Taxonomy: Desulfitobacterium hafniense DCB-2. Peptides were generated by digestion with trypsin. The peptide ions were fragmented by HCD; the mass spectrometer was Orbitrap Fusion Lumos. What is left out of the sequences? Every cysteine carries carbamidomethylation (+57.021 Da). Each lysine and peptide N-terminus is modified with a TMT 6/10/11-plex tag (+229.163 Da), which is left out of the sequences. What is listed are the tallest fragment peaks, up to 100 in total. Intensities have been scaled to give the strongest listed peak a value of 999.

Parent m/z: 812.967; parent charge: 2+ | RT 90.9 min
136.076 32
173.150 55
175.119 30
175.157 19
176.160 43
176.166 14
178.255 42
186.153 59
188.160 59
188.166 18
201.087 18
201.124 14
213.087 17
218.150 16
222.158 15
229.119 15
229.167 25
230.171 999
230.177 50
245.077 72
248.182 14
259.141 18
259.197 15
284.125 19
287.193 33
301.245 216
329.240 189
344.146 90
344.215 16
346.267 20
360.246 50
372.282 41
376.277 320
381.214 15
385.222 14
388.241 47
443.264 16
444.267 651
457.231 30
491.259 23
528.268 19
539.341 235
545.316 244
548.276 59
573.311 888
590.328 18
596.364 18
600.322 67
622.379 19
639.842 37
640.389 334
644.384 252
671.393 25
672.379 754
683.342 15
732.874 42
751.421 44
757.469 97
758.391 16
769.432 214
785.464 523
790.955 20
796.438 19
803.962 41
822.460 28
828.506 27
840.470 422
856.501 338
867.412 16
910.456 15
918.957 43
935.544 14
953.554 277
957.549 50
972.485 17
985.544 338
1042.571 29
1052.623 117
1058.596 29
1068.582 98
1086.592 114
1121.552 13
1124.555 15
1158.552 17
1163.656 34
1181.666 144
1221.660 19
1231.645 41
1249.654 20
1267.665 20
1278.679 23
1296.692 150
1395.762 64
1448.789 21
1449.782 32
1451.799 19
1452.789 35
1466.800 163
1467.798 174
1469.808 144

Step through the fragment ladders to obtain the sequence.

The precursor appears at m/z 812.967 with charge 2+; its neutral mass is 1623.919 Da.

y fragments, read from the C-terminus, starting with one water and one proton (19.018):
y1 376.277: +357.259 = K(+229.16)
y2 539.341: +163.064 = Y
y3 640.389: +101.048 = T
y4 769.432: +129.043 = E
y5 840.470: +71.038 = A
y6 953.554: +113.084 = L/I
y7 1052.623: +99.069 = V
y8 1181.666: +129.043 = E
y9 1296.692: +115.026 = D
Last y -> MH+ (whole peptide): 328.23 = V with the terminal +229.16

b series from the N-terminal end, starting value H+ (1.007):
b1 329.240: +328.233 = V with the terminal +229.16
b2 444.267: +115.027 = D
b3 573.311: +129.044 = E
b4 672.379: +99.068 = V
b5 785.464: +113.085 = L/I
b6 856.501: +71.037 = A
b7 985.544: +129.043 = E
b8 1086.592: +101.048 = T
b9 1249.654: +163.062 = Y
The last b ion falls 357.26 short of MH+ minus water, which corresponds to K(+229.16)

It matches VDEVIAETYK, which is 1623.913 Da by calculation. The steps do not tell L from I, so the letters chosen there are not shown by the ladders.

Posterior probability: 99%
Fragment ions:
376.277: y1
539.341: y2
640.389: y3
769.432: y4
840.470: y5
953.554: y6
1052.623: y7
1181.666: y8
1296.692: y9
329.240: b1
444.267: b2
573.311: b3
672.379: b4
785.464: b5
856.501: b6
985.544: b7
1086.592: b8
1249.654: b9
622.379: y3-H2O
751.421: y4-H2O
822.460: y5-H2O
935.544: y6-H2O
1163.656: y8-H2O
1278.679: y9-H2O
639.842: y9-H2O^2
1068.582: b8-H2O
1231.645: b9-H2O
301.245: a1
545.316: a3
644.384: a4
757.469: a5
828.506: a6
957.549: a7
1058.596: a8
1221.660: a9
803.962: precursor-H2O^2
201.087: AE internal
201.124: EV-CO internal
229.119: EV internal
245.077: DE internal
344.146: DEV internal
457.231: DEVI internal
136.076: imm Y
230.171: tag ion